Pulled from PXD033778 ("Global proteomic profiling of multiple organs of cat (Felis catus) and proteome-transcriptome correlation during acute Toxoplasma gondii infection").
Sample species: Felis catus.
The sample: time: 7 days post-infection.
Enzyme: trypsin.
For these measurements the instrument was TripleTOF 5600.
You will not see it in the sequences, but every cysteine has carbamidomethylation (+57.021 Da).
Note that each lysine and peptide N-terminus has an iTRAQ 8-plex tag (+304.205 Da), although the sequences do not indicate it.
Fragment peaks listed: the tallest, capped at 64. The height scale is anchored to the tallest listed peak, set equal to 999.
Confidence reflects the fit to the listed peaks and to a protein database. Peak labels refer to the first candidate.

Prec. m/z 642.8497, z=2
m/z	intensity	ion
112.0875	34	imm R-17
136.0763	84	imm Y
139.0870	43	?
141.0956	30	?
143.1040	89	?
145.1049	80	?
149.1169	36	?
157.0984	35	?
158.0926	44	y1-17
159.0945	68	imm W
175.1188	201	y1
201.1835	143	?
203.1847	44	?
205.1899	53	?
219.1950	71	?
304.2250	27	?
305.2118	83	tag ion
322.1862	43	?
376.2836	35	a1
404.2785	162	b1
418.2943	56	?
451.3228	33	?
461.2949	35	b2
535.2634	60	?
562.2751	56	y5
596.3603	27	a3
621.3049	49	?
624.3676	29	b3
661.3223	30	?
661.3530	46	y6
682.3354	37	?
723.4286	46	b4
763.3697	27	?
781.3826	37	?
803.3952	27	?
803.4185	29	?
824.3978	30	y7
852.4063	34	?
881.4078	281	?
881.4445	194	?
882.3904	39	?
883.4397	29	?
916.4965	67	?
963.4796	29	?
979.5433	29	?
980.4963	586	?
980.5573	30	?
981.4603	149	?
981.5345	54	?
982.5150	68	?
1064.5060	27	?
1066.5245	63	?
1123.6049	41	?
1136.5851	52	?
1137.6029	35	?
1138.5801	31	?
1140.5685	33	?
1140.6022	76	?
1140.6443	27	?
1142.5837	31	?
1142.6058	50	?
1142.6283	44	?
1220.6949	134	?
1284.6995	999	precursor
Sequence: VGYVSGWGR, secure, 99%
Molecular formula: C52[13C]7H89N16[15N]O15
Calculated monoisotopic mass: 1283.6929 Da
Precursor error: -6.3 ppm
Observed mass: 1283.685 Da
Stretches of unproven order: S5-G8